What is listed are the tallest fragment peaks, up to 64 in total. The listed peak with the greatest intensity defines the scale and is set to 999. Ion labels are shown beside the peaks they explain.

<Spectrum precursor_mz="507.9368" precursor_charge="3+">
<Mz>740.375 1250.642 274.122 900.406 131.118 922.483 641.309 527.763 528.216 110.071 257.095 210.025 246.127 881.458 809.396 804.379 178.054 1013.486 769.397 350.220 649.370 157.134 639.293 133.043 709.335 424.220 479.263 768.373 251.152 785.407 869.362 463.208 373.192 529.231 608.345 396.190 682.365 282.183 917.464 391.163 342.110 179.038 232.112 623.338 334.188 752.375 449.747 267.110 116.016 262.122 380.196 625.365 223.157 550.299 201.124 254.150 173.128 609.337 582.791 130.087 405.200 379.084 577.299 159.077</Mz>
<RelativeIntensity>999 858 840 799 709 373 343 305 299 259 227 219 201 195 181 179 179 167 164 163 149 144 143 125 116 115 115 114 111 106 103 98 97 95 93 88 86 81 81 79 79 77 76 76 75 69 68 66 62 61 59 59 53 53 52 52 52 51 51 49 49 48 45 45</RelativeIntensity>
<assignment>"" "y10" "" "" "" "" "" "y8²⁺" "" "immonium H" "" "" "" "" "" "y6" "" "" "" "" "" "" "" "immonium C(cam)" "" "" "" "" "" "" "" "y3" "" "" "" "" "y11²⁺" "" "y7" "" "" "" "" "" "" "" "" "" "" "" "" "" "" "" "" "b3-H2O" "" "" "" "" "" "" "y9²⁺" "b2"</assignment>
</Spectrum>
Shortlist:
- ASIPVHINNIC[Carbamidomethyl]QR | very high
Precursor mass error: +0.3 ppm
Explained intensity: 19%
Protein match: DNA topoisomerase 3-beta-1 (TOP3B, O95985)
Protein positions: 512-524
Cleavage: one end was not made by the enzyme
Order taken from the database: A1-S2, N8-I10, C11-R13

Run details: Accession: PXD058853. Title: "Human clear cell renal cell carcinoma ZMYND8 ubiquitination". Organism of origin: Homo sapiens. Experimental condition: strain: HEK293T; material: cell lysate immunoprecipitate; genotype: overexpression of tagged ZMYND8, ubiquitin and SPOP. Cleavage enzyme: trypsin. What were the spectra measured on? LTQ Orbitrap Elite. Multiply charged fragments may be listed at their singly charged m/z, since the data were charge-deconvoluted.